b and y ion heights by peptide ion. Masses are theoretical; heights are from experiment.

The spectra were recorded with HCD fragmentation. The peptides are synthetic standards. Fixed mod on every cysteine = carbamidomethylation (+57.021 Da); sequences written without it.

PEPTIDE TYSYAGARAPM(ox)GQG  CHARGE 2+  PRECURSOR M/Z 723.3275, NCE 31
204.098 <11> y2
261.119 <12> y3
265.118 <73> b2
352.150 <30> b3
505.208 <26> y5
576.245 <11> y6
732.346 <14> y7
803.383 <18> y8
860.404 <100> y9
870.410 <16> b8
931.441 <75> y10
941.448 <22> b9
1094.505 <37> y11
1181.537 <66> y12
1185.536 <7> b11

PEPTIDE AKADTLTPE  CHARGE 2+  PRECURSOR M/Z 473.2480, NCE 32
148.060 <6> y1
200.139 <6> b2
245.113 <100> y2
346.161 <5> y3
386.203 <3> b4
487.251 <4> b5
600.335 <4> b6
701.383 <6> b7

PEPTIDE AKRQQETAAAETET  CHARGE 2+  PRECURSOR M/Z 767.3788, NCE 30
249.108 <19> y2
350.156 <28> y3
457.246 <13> b8++
479.198 <9> y4
492.765 <45> b9++
528.283 <55> b10++
592.805 <100> b11++
643.328 <74> b12++
707.850 <98> b13++
741.400 <23> b6
842.448 <15> b7
913.485 <36> b8
984.522 <62> b9
1055.559 <49> b10
1184.602 <70> b11

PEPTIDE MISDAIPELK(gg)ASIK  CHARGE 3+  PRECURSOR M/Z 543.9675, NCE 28
147.113 <4> y1
245.132 <12> b2
260.197 <2> y2
332.164 <1> b3
347.229 <2> y3
387.248 <2> y6++
418.266 <6> y4
447.191 <3> b4
500.295 <100> y8++
518.228 <21> b5
556.837 <3> y9++
631.312 <6> b6
660.404 <9> y5
693.385 <7> y12++
749.927 <2> y13++
773.488 <9> y6
902.531 <6> y7
999.583 <61> y8

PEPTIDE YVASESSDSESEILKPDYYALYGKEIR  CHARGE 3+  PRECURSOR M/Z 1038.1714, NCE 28
175.119 <10> y1
263.139 <100> b2
288.203 <15> y2
334.176 <30> b3
417.246 <5> y3
421.208 <10> b4
550.251 <8> b5
602.362 <12> y5
637.283 <2> b6
638.340 <2> y10++
744.380 <22> y12++
765.425 <12> y6
808.428 <15> y13++
864.970 <8> y14++
878.509 <8> y7
921.512 <2> y15++
949.547 <10> y8
986.033 <5> y16++
1029.549 <10> y17++
1112.610 <5> y9
1137.586 <12> y19++
1195.100 <10> y20++
1238.616 <20> y21++
1271.491 <2> b12
1275.673 <12> y10
1282.132 <38> y22++
1346.653 <18> y23++
1348.634 <2> b24++
1390.169 <22> y24++
1425.688 <48> y25++
1487.753 <60> y12
1615.848 <5> y13
1728.932 <5> y14

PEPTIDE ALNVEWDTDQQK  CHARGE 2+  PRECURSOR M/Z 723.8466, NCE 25
147.113 <6> y1
185.128 <23> b2
275.171 <5> y2
299.171 <71> b3
398.240 <29> b4
403.230 <7> y3
460.709 <1> y7++
518.257 <8> y4
527.282 <18> b5
574.765 <1> y9++
619.305 <17> y5
631.786 <11> y10++
688.328 <3> y11++
713.362 <6> b6
734.332 <41> y6
828.389 <2> b7
920.411 <85> y7
929.436 <2> b8
1044.463 <1> b9
1049.453 <100> y8
1148.522 <27> y9
1262.565 <22> y10

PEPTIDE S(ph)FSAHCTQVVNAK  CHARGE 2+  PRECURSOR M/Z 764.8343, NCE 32
147.113 <59> y1
218.150 <62> y2
315.074 <22> b2
332.193 <100> y3
431.261 <43> y4
528.766 <68> y9++
530.330 <14> y5
564.285 <21> y10++
607.801 <30> y11++
681.335 <16> y12++
759.436 <21> y7
919.467 <82> y8
1056.526 <47> y9
1098.407 <17> b9
1127.563 <19> y10

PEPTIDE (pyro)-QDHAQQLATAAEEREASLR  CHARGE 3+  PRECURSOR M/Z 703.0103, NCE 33
175.119 <23> y1
288.203 <2> y2
364.125 <100> b3
366.212 <8> y6++
375.235 <3> y3
402.685 <1> b7++
430.733 <23> y7++
435.162 <43> b4
446.272 <9> y4
495.254 <2> y8++
530.773 <5> y9++
563.221 <29> b5
566.291 <9> y10++
575.315 <4> y5
616.815 <17> y11++
652.334 <40> y12++
691.279 <20> b6
708.876 <45> y13++
731.416 <2> y6
772.905 <52> y14++
804.363 <8> b7
836.934 <51> y15++
860.458 <1> y7
872.453 <39> y16++
875.401 <3> b8

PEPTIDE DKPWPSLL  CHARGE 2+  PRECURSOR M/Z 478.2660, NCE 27
132.102 <100> y1
244.129 <22> b2
245.186 <36> y2
312.661 <5> b5++
332.218 <4> y3
341.182 <3> b3
356.177 <9> b6++
412.719 <3> b7++
429.271 <69> y4
527.261 <19> b4
615.350 <5> y5
624.314 <4> b5
711.346 <49> b6
712.403 <33> y6
824.430 <71> b7

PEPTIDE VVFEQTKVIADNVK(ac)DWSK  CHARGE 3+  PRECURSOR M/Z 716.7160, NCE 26
147.113 <4> y1
199.144 <34> b2
234.145 <7> y2
346.213 <5> b3
353.182 <1> y5++
402.716 <1> y6++
416.732 <2> b7++
420.224 <9> y3
459.738 <1> y7++
466.266 <3> b8++
475.255 <3> b4
517.251 <3> y8++
535.251 <11> y4
603.314 <3> b5
615.840 <3> b11++
672.862 <3> b12++
704.361 <4> b6
705.357 <38> y5
722.396 <1> b13++
722.893 <5> y12++
773.417 <7> y13++
804.425 <10> y6
832.456 <7> b7
837.446 <12> y14++
901.968 <18> y15++
918.468 <14> y7
931.525 <19> b8
958.002 <3> b16++
975.502 <100> y16++
1025.036 <9> y17++
1033.495 <18> y8
1044.609 <4> b9
1104.532 <23> y9
1217.616 <11> y10
1230.673 <1> b11
1316.684 <7> y11
1344.716 <1> b12

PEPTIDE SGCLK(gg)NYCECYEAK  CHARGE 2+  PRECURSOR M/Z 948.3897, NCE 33
145.061 <5> b2
147.113 <17> y1
218.150 <42> y2
305.091 <100> b3
347.193 <17> y3
418.175 <18> b4
510.256 <25> y4
660.313 <30> b5
670.286 <42> y5
739.806 <7> y10++
774.356 <6> b6
799.329 <24> y6
876.363 <3> y12++
937.420 <4> b7
959.360 <57> y7
1122.423 <57> y8
1226.493 <3> b9
1236.466 <94> y9
1478.604 <32> y10
1591.688 <4> y11

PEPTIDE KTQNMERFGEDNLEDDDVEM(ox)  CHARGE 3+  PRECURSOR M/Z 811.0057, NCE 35
166.053 <100> y1
230.150 <4> b2
295.096 <24> y2
358.208 <2> b3
394.164 <2> y3
611.288 <2> b10++
668.801 <6> b11++
725.823 <14> b12++
732.334 <2> b6
782.365 <8> b13++
846.886 <8> b14++
888.436 <3> b7
904.399 <5> b15++
961.913 <6> b16++
1019.426 <23> b17++
1068.961 <2> b18++
1336.595 <2> b11

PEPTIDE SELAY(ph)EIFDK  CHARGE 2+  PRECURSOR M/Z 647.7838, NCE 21
147.113 <4> y1
217.082 <50> b2
262.140 <7> y2
330.166 <27> b3
401.203 <12> b4
409.208 <9> y3
483.204 <2> y7++
522.292 <3> y4
539.746 <100> y8++
604.268 <3> y9++
644.233 <4> b5
651.335 <7> y5
773.275 <3> b6
886.359 <5> b7
894.365 <30> y6
965.402 <58> y7
1033.428 <3> b8
1078.486 <46> y8
1148.455 <3> b9

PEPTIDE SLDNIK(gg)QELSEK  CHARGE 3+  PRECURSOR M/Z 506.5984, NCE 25
147.113 <12> y1
201.123 <24> b2
276.155 <3> y2
316.150 <4> b3
363.187 <15> y3
367.190 <3> y6++
393.211 <4> b6++
430.193 <5> b4
457.241 <2> b7++
476.271 <13> y4
488.259 <20> y7++
521.762 <1> b8++
543.277 <10> b5
544.801 <12> y8++
578.304 <3> b9++
601.822 <9> y9++
605.314 <19> y5
659.336 <100> y10++
715.878 <7> y11++
733.373 <37> y6
785.415 <3> b6
975.511 <12> y7
1042.516 <2> b8
1088.595 <2> y8